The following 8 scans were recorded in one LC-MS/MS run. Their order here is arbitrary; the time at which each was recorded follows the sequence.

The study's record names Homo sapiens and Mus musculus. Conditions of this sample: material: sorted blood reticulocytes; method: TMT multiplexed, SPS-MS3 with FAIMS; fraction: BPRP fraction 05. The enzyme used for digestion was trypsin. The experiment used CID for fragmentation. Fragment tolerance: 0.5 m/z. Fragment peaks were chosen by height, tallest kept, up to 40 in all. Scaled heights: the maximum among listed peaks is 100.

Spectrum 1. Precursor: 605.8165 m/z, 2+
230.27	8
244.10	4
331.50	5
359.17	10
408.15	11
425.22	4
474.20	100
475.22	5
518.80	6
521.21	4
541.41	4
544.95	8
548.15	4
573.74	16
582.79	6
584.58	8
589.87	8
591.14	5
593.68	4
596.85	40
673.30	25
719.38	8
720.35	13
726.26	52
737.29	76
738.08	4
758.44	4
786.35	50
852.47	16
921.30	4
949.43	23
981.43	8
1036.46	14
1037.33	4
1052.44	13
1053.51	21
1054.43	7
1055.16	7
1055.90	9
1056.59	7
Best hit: [+229.1629]-EDQALYSR (0.99)
Peak identities: 244.10 [y2-H2O], 359.17 [b1], 408.15 [y3-NH3], 425.22 [y3], 474.20 [b2], 475.22 [b2 iso1], 521.21 [y4-NH3], 596.85 [parent-H2O++], 673.30 [b4], 719.38 [y6-H2O], 720.35 [y6-NH3], 737.29 [y6], 758.44 [a5], 786.35 [b5], 852.47 [y7], 949.43 [b6], 1036.46 [b7], 1037.33 [b7 iso1]
Recorded at 10.3 min

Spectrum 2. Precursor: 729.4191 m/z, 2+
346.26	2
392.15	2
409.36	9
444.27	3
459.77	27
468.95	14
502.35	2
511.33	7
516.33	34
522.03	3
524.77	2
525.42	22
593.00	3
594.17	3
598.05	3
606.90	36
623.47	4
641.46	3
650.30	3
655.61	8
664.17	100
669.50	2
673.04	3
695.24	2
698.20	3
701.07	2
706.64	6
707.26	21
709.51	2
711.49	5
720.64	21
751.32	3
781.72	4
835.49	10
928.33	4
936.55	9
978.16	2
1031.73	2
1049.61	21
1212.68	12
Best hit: [+229.1629]-HNLLQTLYNI (0.99)
Peak identities: 392.15 [y3-NH3], 409.36 [y3], 459.77 [b6-H2O++], 468.95 [b6++], 516.33 [b7-H2O++], 525.42 [b7++], 594.17 [b3], 606.90 [b8++], 623.47 [y5], 664.17 [b9++], 707.26 [b4], 720.64 [parent-H2O++], 751.32 [y6], 835.49 [b5], 936.55 [b6], 1031.73 [b7-H2O], 1049.61 [b7], 1212.68 [b8]
Recorded at 80.6 min

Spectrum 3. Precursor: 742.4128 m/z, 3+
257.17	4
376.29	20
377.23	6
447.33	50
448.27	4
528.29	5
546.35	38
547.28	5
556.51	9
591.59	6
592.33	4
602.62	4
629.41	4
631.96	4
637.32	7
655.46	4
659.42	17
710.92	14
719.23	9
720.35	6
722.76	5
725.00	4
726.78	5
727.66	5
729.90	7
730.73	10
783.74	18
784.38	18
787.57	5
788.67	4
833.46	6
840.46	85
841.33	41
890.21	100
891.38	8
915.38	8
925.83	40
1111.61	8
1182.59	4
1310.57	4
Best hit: [+229.1629]-FLYEEEAAQQQLVAK[+229.1629] (0.99)
Peak identities: 376.29 [y1], 447.33 [y2], 448.27 [y2 iso1], 528.29 [y3-H2O], 546.35 [y3], 556.51 [b7++], 659.42 [y4], 710.92 [b10-H2O++], 784.38 [b11++], 787.57 [y5], 840.46 [b12++], 890.21 [b13++], 925.83 [b14++], 1111.61 [b7], 1182.59 [b8], 1310.57 [b9]
Recorded at 70.2 min

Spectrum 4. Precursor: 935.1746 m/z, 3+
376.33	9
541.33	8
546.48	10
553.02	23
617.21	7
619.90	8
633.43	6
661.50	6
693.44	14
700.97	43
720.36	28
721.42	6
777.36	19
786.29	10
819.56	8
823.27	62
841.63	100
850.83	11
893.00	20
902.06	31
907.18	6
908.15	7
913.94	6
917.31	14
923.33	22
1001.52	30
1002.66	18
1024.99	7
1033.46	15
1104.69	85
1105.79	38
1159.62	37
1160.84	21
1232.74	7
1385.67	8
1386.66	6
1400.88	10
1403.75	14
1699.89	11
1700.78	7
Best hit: [+229.1629]-WTNLGTVGTPM[+15.9949]PAQPSTVSSGLK[+229.1629] (0.99)
Peak identities: 376.33 [y1], 546.48 [y3], 553.02 [y9++], 617.21 [y10++], 633.43 [y4], 693.44 [b11-H2O++], 700.97 [y12++], 720.36 [y5], 721.42 [y5 iso1], 777.36 [b13-H2O++], 786.29 [b13++], 819.56 [y6], 823.27 [y14++], 841.63 [b14-H2O++], 850.83 [b14++], 893.00 [y16-H2O++], 902.06 [y16++], 1001.52 [b7], 1002.66 [b7 iso1], 1033.46 [b18-H2O++], 1104.69 [y9], 1105.79 [y9 iso1], 1159.62 [b9], 1232.74 [y10], 1385.67 [b11-H2O], 1386.66 [b11-H2O iso1], 1400.88 [y12], 1403.75 [b11], 1699.89 [b14], 1700.78 [b14 iso1]
Recorded at 68.6 min

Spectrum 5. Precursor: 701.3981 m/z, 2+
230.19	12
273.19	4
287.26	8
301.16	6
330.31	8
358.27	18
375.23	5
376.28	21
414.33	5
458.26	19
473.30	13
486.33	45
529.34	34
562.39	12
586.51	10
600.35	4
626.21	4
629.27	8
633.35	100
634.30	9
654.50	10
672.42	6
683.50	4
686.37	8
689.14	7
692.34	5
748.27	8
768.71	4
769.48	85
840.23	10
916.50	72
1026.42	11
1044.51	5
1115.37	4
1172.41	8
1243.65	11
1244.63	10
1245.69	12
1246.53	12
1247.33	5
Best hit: [+229.1629]-GAQPADAWK[+229.1629] (0.99)
Peak identities: 287.26 [b1], 330.31 [a2], 358.27 [b2], 376.28 [y1], 458.26 [a3], 486.33 [b3], 562.39 [y2], 633.35 [y3], 634.30 [y3 iso1], 654.50 [b5], 692.34 [parent-H2O++], 769.48 [b6], 916.50 [y6], 1026.42 [b8], 1044.51 [y7]
Recorded at 23.1 min

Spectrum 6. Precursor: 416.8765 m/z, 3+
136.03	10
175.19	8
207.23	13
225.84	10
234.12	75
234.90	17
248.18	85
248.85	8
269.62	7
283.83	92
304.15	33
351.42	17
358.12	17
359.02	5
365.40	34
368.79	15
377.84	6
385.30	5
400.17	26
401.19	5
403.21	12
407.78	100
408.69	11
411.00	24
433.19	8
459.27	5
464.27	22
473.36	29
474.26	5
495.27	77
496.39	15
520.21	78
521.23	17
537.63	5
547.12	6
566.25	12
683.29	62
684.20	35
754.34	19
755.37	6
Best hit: [+229.1629]-QHAYSEER (0.99)
Peak identities: 136.03 [immonium Y], 175.19 [y1], 248.18 [b2++], 283.83 [b3++], 304.15 [y2], 358.12 [b1], 359.02 [b1 iso1], 365.40 [b4++], 368.79 [y6-H2O++], 377.84 [y6++], 400.17 [b5-NH3++ or b5-H2O++], 411.00 [parent-H2O+++], 433.19 [y3], 464.27 [b6-H2O++], 473.36 [b6++], 495.27 [b2], 496.39 [b2 iso1], 520.21 [y4], 521.23 [y4 iso1], 537.63 [b7++], 566.25 [b3], 683.29 [y5], 684.20 [y5 iso1], 754.34 [y6], 755.37 [y6 iso1]
Recorded at 4.1 min

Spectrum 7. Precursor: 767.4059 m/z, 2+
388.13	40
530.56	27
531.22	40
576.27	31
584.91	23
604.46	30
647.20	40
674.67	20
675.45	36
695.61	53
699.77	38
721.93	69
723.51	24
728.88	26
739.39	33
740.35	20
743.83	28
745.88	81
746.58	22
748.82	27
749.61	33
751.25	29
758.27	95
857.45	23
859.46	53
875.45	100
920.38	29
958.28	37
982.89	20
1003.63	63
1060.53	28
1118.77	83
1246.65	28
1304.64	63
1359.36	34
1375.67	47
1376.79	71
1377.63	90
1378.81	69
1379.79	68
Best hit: [+229.1629]-GEC[+57.0215]VTVQGWIR (0.99)
Peak identities: 388.13 [a2], 531.22 [y4], 576.27 [b3], 675.45 [b4], 857.45 [b6-H2O], 859.46 [y7], 875.45 [b6], 958.28 [y8], 1003.63 [b7], 1060.53 [b8], 1118.77 [y9], 1246.65 [b9]
Recorded at 45.9 min

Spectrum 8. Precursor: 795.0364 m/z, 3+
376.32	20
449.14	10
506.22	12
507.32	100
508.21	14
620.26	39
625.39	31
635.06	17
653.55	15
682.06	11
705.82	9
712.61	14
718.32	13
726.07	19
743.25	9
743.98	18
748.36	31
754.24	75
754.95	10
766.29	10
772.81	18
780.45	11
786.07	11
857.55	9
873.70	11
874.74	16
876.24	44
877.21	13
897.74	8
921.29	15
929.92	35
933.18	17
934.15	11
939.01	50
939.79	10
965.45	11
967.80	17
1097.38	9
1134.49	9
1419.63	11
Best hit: [+42.0106]-M[+15.9949]DGSGEQLGSGGPTSSEQIMK[+229.1629] (0.99)
Peak identities: 376.32 [y1], 449.14 [b4], 506.22 [b5], 507.32 [y2], 508.21 [y2 iso1], 620.26 [y3], 625.39 [y9++], 635.06 [b6], 726.07 [y12++], 748.36 [y4], 754.24 [y13++ or b16++], 874.74 [y15++], 876.24 [b8], 929.92 [b19-H2O++], 933.18 [b9], 934.15 [b9 iso1], 939.01 [b19++], 967.80 [y17++], 1097.38 [y20++], 1134.49 [b12 or y8-H2O], 1419.63 [b15]
Recorded at 33.7 min